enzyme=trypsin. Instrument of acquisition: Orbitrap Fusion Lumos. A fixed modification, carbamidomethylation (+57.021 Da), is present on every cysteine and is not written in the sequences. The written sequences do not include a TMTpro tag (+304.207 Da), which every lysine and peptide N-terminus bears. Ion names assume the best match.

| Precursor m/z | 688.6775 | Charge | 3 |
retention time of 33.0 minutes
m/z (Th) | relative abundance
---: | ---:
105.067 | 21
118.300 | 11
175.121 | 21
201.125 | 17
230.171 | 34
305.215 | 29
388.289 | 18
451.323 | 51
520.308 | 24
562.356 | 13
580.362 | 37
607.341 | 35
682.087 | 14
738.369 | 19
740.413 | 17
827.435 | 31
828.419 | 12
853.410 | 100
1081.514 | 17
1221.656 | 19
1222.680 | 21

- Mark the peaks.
  451.323 -> y1 | 580.362 -> y2 | 827.435 -> y4 | 520.308 -> b2 | 607.341 -> b3 | 738.369 -> b4 | 853.410 -> b5 | 1081.514 -> b7 | 562.356 -> y2-H2O | 305.215 -> cleaved tag

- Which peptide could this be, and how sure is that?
  SQSMDIDGVSCEK
Probability: 90%
Other contenders: none found

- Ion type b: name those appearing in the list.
  b2, b3, b4, b5 and b7.

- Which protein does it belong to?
  Ubiquitin conjugation factor E4 B (Ube4b, Q9ES00), residues 103 to 115; it is shared, with other genes numbering 2.

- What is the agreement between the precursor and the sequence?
  Calculation gives m/z 688.6793, hence an error of -2.6 ppm.

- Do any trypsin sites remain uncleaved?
  It has none.